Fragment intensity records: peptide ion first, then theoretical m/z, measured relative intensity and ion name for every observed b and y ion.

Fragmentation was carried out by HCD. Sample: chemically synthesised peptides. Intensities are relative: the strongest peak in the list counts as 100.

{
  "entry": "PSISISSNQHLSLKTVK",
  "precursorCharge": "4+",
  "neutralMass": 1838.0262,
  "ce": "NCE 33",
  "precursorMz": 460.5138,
  "moz": [385.208,147.113,671.378,185.092,347.229,627.862,788.524,675.440,298.176,925.583,246.181,584.346,463.295,475.324,588.408,727.920,771.436],
  "abundance": [100.0,97.2,65.3,63.4,58.5,44.9,38.2,37.1,33.6,31.1,23.5,21.2,17.9,15.6,8.8,8.1,7.6],
  "ann": ["b4","y1","y12^2+","b2","y3","y11^2+","y7","y6","b3","y8","y2","y10^2+","y8^2+","y4","y5","y13^2+","y14^2+"]
}

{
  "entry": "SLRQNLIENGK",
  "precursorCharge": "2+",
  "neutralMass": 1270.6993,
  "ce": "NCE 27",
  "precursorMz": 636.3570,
  "moz": [825.494,954.537,318.177,447.220,204.134,1068.580,712.410,147.113,1125.601,560.304,599.326,563.304,357.224,915.489,356.709,536.299,787.431,477.772,485.283,673.388,201.123],
  "abundance": [100.0,88.0,69.8,55.9,51.6,41.6,38.7,24.7,22.7,20.7,15.1,13.4,11.6,8.4,7.6,5.4,5.2,4.8,3.3,2.9,2.9],
  "ann": ["b7","b8","y3","y4","y2","b9","b6","y1","b10","y5","b5","b10^2+","b3","y8","b6^2+","y9^2+","y7","b8^2+","b4","y6","b2"]
}

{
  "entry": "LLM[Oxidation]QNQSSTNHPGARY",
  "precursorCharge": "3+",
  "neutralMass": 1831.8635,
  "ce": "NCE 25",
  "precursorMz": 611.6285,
  "moz": [803.855,730.337,666.308,563.294,227.175,545.257,609.286,374.211,501.741,860.397,635.796,502.269,458.225,700.353,616.312,282.150,744.371,814.395,350.680,1089.507,1002.475,407.701,826.402,915.443,712.833,466.241],
  "abundance": [100.0,46.4,31.0,21.2,20.4,16.0,11.1,10.5,6.9,6.5,4.5,3.9,3.0,2.9,2.6,2.3,2.0,1.9,1.7,1.3,0.8,0.6,0.6,0.6,0.6,0.4],
  "ann": ["y14^2+","y13^2+","y12^2+","y5","b2","y10^2+","y11^2+","b3","y9^2+","y15^2+","b11^2+","b4","y8^2+","y6","b5","y5^2+","b6","y7","y6^2+","y10","y9","y7^2+","b15^2+","y8","b13^2+","y4"]
}

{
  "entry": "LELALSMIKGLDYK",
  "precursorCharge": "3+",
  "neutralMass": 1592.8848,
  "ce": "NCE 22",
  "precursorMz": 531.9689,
  "moz": [676.386,243.134,619.844,740.908,310.176,584.326,642.865,356.218,527.784,427.255,595.309,540.339,723.404,147.113,1054.560,836.488,484.268,362.205,724.397,758.412,967.528,425.203,1167.644,871.496,627.371,418.747,1056.612,538.287,500.299],
  "abundance": [100.0,38.1,21.0,19.8,17.7,7.0,5.0,4.1,3.2,2.4,1.6,1.0,1.0,0.9,0.8,0.6,0.6,0.4,0.3,0.3,0.3,0.3,0.3,0.3,0.1,0.1,0.1,0.1,0.1],
  "ann": ["y12^2+","b2","y11^2+","y13^2+","y2","y10^2+","b12^2+","b3","y9^2+","b4","y5","b5","y6","y1","y9","y7","y8^2+","y6^2+","b13^2+","b7","y8","y3","y10","b8","b6","y7^2+","b10","y4","b9^2+"]
}

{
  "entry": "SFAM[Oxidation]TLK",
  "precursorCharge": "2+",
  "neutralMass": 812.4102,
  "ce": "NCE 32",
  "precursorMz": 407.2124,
  "moz": [579.317,147.113,361.245,235.108,260.197,508.280,726.385],
  "abundance": [100.0,40.7,25.7,18.3,18.3,16.6,6.8],
  "ann": ["y5","y1","y3","b2","y2","y4","y6"]
}